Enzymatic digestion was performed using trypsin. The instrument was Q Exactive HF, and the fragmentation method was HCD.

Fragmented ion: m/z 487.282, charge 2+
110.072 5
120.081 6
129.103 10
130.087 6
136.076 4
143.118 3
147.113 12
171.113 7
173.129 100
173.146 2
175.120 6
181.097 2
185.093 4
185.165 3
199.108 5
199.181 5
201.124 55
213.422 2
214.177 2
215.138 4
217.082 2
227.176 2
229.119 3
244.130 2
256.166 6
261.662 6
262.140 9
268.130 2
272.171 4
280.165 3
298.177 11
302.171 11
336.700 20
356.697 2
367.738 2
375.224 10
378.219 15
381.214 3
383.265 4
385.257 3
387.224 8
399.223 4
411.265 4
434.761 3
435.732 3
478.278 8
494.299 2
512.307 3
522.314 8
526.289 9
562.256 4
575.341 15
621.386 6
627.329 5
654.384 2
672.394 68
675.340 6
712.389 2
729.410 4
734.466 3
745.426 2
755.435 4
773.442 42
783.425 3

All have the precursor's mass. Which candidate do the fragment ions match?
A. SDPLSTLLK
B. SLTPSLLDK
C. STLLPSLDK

The answer is SLTPSLLDK, option B. The b and y ion matches total 1 for A, 11 for B and 7 for C.

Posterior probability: 99%
Fragment ions: 147.113 [y_1 +K], 262.140 [y_2 +D], 375.224 [y_3 +L], 575.341 [y_5 +SL], 672.394 [y_6 +P], 336.700 [y_6++], 773.442 [y_7 +T], 387.224 [y_7++], 201.124 [b_2 +SL], 302.171 [b_3 +T], 399.223 [b_4 +P], 129.103 [y_1-H2O], 130.087 [y_1-NH3], 244.130 [y_2-H2O], 654.384 [y_6-H2O], 755.435 [y_7-H2O], 378.219 [y_7-H2O++], 434.761 [y_8-H2O++], 381.214 [b_4-H2O], 173.129 [a_2], 478.278 [prec-H2O++], 171.113 [internal TP-CO], 181.097 [internal TP-H2O], 185.093 [internal PS], 199.108 [internal TP], 199.181 [internal LL-CO], 215.138 [internal LT], 227.176 [internal LL], 229.119 [internal LD], 280.165 [internal PSL-H2O], 298.177 [internal PSL], 526.289 [internal PSLLD]